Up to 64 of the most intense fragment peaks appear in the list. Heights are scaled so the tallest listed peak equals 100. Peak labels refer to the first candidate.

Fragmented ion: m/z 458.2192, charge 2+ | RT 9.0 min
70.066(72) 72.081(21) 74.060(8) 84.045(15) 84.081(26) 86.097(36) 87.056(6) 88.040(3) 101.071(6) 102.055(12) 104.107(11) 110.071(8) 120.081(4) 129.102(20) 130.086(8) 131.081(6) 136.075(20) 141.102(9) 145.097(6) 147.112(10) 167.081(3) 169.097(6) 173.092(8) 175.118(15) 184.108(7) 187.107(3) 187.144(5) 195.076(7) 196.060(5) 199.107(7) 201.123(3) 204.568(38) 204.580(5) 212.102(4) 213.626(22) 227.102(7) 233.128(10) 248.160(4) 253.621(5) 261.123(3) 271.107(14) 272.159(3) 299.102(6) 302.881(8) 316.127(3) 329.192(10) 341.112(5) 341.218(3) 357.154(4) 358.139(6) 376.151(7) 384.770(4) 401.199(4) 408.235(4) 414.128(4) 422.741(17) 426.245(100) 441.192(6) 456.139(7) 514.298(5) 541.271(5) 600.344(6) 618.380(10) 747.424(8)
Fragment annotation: 175.118: y1+ | 329.192: y3+ | 426.245: y4+ | 213.626: y4++ | 541.271: y5+ | 401.199: y7++ | 212.102: b2+ | 408.235: y4-H2O+ | 195.076: b2-NH3+ | 357.154: b3-H2O+ | 358.139: b3-NH3+ | 87.056: a1+ | 184.108: a2+ | 376.151: int PYD | 70.066: immonium P | 88.040: immonium D | 136.075: immonium Y
Rank 1: NPYDPPGR
Match confidence: secure
PTMs: none; Elemental formula: C40H58N12O13; Monoisotopic mass: 914.4246 Da; Mass error: -0.9 ppm; Bonds covered: 6 of 7; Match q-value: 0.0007; Protein: Titin (Ttn, A2ASS6); Protein positions: 21272-21279; Species: Mus musculus; Order not fixed by the main ion series: P6-G7

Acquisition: The sample originates from Mus musculus. The enzyme used for digestion was trypsin. Setup: Q Exactive, HCD.